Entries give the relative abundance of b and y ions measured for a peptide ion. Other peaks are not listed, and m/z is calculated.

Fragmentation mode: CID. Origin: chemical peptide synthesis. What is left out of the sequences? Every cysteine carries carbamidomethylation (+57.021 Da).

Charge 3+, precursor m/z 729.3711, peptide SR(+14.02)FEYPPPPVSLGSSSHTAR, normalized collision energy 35
pic 242.635 / 3 (y4++)
pic 246.156 / 1 (y2)
pic 258.156 / 8 (b2)
pic 286.151 / 2 (y5++)
pic 329.667 / 8 (y6++)
pic 347.204 / 4 (y3)
pic 373.183 / 6 (y7++)
pic 397.695 / 39 (b6++)
pic 401.694 / 7 (y8++)
pic 405.224 / 2 (b3)
pic 446.222 / 48 (b7++)
pic 458.236 / 5 (y9++)
pic 484.263 / 10 (y4)
pic 494.748 / 50 (b8++)
pic 501.752 / 10 (y10++)
pic 534.267 / 11 (b4)
pic 543.274 / 26 (b9++)
pic 551.286 / 2 (y11++)
pic 571.295 / 16 (y5)
pic 592.809 / 25 (b10++)
pic 599.812 / 8 (y12++)
pic 636.325 / 39 (b11++)
pic 648.339 / 23 (y13++)
pic 658.327 / 22 (y6)
pic 692.867 / 16 (b12++)
pic 697.330 / 100 (b5)
pic 721.377 / 25 (b13++)
pic 745.359 / 50 (y7)
pic 764.893 / 6 (b14++)
pic 794.383 / 20 (b6)
pic 802.380 / 90 (y8)
pic 808.409 / 2 (b15++)
pic 826.923 / 12 (y16++)
pic 851.925 / 5 (b16++)
pic 891.436 / 15 (b7)
pic 915.464 / 23 (y9)
pic 920.455 / 6 (b17++)
pic 964.979 / 8 (y18++)
pic 970.979 / 9 (b18++)
pic 988.489 / 5 (b8)
pic 1002.496 / 33 (y10)
pic 1006.497 / 5 (b19++)
pic 1085.542 / 2 (b9)
pic 1101.565 / 9 (y11)
pic 1184.610 / 9 (b10)
pic 1198.617 / 31 (y12)
pic 1271.642 / 4 (b11)
pic 1295.670 / 12 (y13)
pic 1384.726 / 2 (b12)
pic 1392.723 / 3 (y14)
pic 1441.747 / 2 (b13)

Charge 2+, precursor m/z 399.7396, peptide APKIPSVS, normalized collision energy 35
pic 169.097 / 5 (b2)
pic 205.118 / 16 (y2)
pic 292.150 / 2 (y3)
pic 297.192 / 6 (b3)
pic 347.218 / 100 (b7++)
pic 364.221 / 53 (y7++)
pic 389.203 / 18 (y4)
pic 410.276 / 14 (b4)
pic 502.287 / 3 (y5)
pic 507.329 / 8 (b5)
pic 594.361 / 27 (b6)
pic 630.382 / 16 (y6)
pic 693.429 / 56 (b7)
pic 727.435 / 3 (y7)

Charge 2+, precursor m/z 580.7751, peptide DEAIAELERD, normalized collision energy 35
pic 245.077 / 13 (b2)
pic 290.146 / 7 (y2)
pic 316.114 / 31 (b3)
pic 419.188 / 19 (y3)
pic 423.222 / 2 (y7++)
pic 429.198 / 32 (b4)
pic 458.740 / 7 (y8++)
pic 500.235 / 88 (b5)
pic 514.256 / 100 (b9++)
pic 523.262 / 6 (y9++)
pic 532.273 / 16 (y4)
pic 629.278 / 10 (b6)
pic 661.315 / 22 (y5)
pic 732.352 / 78 (y6)
pic 742.362 / 13 (b7)
pic 845.436 / 15 (y7)
pic 871.404 / 9 (b8)
pic 916.473 / 13 (y8)
pic 1027.505 / 6 (b9)

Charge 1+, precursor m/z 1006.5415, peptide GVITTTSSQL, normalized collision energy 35
pic 371.229 / 2 (b4)
pic 434.225 / 4 (y4)
pic 472.277 / 4 (b5)
pic 535.272 / 15 (y5)
pic 573.324 / 10 (b6)
pic 636.320 / 32 (y6)
pic 660.356 / 13 (b7)
pic 737.368 / 1 (y7)
pic 747.388 / 16 (b8)
pic 875.447 / 100 (b9)

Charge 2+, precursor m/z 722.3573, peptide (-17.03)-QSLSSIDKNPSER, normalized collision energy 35
pic 304.162 / 2 (y2)
pic 312.155 / 16 (b3)
pic 365.696 / 3 (y6++)
pic 391.194 / 5 (y3)
pic 399.187 / 24 (b4)
pic 423.209 / 4 (y7++)
pic 478.738 / 1 (b9++)
pic 479.751 / 5 (y8++)
pic 486.219 / 4 (b5)
pic 488.246 / 100 (y4)
pic 523.267 / 17 (y9++)
pic 566.783 / 24 (y10++)
pic 599.304 / 4 (b6)
pic 602.289 / 79 (y5)
pic 623.325 / 10 (y11++)
pic 635.302 / 2 (b12++)
pic 666.841 / 4 (y12++)
pic 714.330 / 34 (b7)
pic 730.384 / 56 (y6)
pic 842.425 / 3 (b8)
pic 845.411 / 89 (y7)
pic 956.468 / 35 (b9)
pic 958.495 / 23 (y8)
pic 1045.527 / 13 (y9)
pic 1053.521 / 2 (b10)
pic 1132.559 / 5 (y10)
pic 1140.553 / 2 (b11)
pic 1269.596 / 6 (b12)

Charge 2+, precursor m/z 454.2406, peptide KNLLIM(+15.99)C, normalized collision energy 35
pic 179.048 / 25 (y1)
pic 235.160 / 2 (b4++)
pic 243.145 / 6 (b2)
pic 291.702 / 1 (b5++)
pic 326.084 / 90 (y2)
pic 356.229 / 15 (b3)
pic 365.220 / 10 (b6++)
pic 439.168 / 46 (y3)
pic 469.313 / 35 (b4)
pic 552.252 / 18 (y4)
pic 582.397 / 100 (b5)
pic 665.336 / 16 (y5)
pic 729.433 / 51 (b6)
pic 779.379 / 2 (y6)

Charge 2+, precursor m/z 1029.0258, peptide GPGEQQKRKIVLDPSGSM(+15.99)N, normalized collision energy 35
pic 608.234 / 43 (y6)
pic 723.261 / 5 (y7)
pic 725.358 / 5 (b7)
pic 817.455 / 1 (b15++)
pic 836.345 / 2 (y8)
pic 845.965 / 2 (b16++)
pic 858.957 / 1 (y15++)
pic 881.459 / 1 (b8)
pic 889.481 / 2 (b17++)
pic 935.414 / 2 (y9)
pic 951.989 / 4 (y17++)
pic 962.999 / 8 (b18++)
pic 1009.554 / 2 (b9)
pic 1122.638 / 6 (b10)
pic 1221.706 / 8 (b11)
pic 1332.694 / 1 (y12)
pic 1334.790 / 9 (b12)
pic 1449.817 / 100 (b13)

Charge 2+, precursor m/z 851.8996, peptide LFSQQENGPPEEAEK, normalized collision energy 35
pic 261.160 / 2 (b2)
pic 276.155 / 4 (y2)
pic 347.193 / 14 (y3)
pic 348.192 / 3 (b3)
pic 476.250 / 18 (b4)
pic 604.309 / 13 (b5)
pic 605.278 / 10 (y5)
pic 702.330 / 15 (y6)
pic 721.823 / 66 (y13++)
pic 733.352 / 16 (b6)
pic 795.358 / 12 (y14++)
pic 799.383 / 100 (y7)
pic 856.405 / 9 (y8)
pic 904.416 / 28 (b8)
pic 970.448 / 42 (y9)
pic 1001.469 / 3 (b9)
pic 1098.521 / 1 (b10)
pic 1099.490 / 40 (y10)
pic 1227.564 / 32 (b11)
pic 1355.607 / 2 (y12)
pic 1356.607 / 11 (b12)
pic 1427.644 / 13 (b13)
pic 1442.639 / 9 (y13)
pic 1556.686 / 17 (b14)

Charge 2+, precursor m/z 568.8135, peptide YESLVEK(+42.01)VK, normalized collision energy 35
pic 246.181 / 2 (y2)
pic 293.113 / 37 (b2)
pic 380.145 / 8 (b3)
pic 416.287 / 6 (y3)
pic 422.761 / 2 (y7++)
pic 487.282 / 1 (y8++)
pic 493.229 / 5 (b4)
pic 495.761 / 1 (b8++)
pic 545.329 / 30 (y4)
pic 592.298 / 7 (b5)
pic 644.398 / 27 (y5)
pic 721.340 / 4 (b6)
pic 757.482 / 11 (y6)
pic 844.514 / 100 (y7)
pic 891.446 / 2 (b7)
pic 973.556 / 4 (y8)
pic 990.514 / 11 (b8)

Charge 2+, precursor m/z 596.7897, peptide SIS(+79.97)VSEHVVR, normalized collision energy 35
pic 175.119 / 14 (y1)
pic 201.123 / 16 (b2)
pic 274.187 / 19 (y2)
pic 363.698 / 6 (y6++)
pic 368.122 / 7 (b3)
pic 373.256 / 33 (y3)
pic 410.665 / 5 (b7++)
pic 413.233 / 13 (y7++)
pic 460.200 / 6 (b8++)
pic 467.190 / 16 (b4)
pic 496.732 / 100 (y8++)
pic 509.734 / 26 (b9++)
pic 510.315 / 37 (y4)
pic 553.274 / 26 (y9++)
pic 554.222 / 22 (b5)
pic 639.357 / 16 (y5)
pic 726.389 / 75 (y6)
pic 820.324 / 6 (b7)
pic 825.458 / 40 (y7)
pic 919.392 / 6 (b8)
pic 992.456 / 23 (y8)
pic 1018.461 / 21 (b9)

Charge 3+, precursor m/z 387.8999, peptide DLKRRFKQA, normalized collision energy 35
pic 335.211 / 14 (b5++)
pic 408.746 / 3 (b6++)
pic 467.291 / 41 (y7++)
pic 472.793 / 100 (b7++)
pic 523.833 / 3 (y8++)
pic 536.822 / 79 (b8++)